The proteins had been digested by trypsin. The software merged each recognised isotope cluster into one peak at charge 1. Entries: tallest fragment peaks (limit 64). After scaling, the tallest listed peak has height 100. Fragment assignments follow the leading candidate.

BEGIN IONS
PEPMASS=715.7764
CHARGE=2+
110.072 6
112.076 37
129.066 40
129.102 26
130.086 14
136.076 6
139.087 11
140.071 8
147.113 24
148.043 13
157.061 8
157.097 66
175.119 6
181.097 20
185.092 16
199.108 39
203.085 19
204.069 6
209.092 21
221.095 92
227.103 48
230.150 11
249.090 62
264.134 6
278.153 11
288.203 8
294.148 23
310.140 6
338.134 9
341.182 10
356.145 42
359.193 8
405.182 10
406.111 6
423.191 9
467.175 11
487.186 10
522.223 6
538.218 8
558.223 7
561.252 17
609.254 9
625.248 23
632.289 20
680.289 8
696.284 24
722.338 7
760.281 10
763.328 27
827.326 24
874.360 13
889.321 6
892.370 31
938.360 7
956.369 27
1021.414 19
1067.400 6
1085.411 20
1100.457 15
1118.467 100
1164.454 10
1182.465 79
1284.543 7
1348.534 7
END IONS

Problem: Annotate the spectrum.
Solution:
  147.113 y_1+ +K
  294.148 y_2+ +M(+15.99)
  423.191 y_3+ +E
  538.218 y_4+ +D
  625.248 y_5+ +S
  696.284 y_6+ +A
  827.326 y_7+ +M
  956.369 y_8+ +E
  1085.411 y_9+ +E
  1182.465 y_10+ +P
  249.090 b_2+ +M(+15.99)T
  129.102 y_1-H2O+
  130.086 y_1-NH3+
  230.150 y_2-CH4SO+
  359.193 y_3-CH4SO+
  405.182 y_3-H2O+
  561.252 y_5-CH4SO+
  632.289 y_6-CH4SO+
  763.328 y_7-CH4SO+
  892.370 y_8-CH4SO+
  938.360 y_8-H2O+
  1021.414 y_9-CH4SO+
  1067.400 y_9-H2O+
  1118.467 y_10-CH4SO+
  1164.454 y_10-H2O+
  185.092 b_2-CH4SO+
  221.095 a_2+
  338.134 internal PEE-H2O
  356.145 internal PEE
  487.186 internal PEEM
  558.223 internal PEEMA

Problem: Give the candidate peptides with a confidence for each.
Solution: M(+15.99)TPEEMASDEM(+15.99)K
Chance of being right: 0.99

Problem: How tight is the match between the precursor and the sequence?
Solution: Computed m/z 715.7778, giving -2.0 ppm error.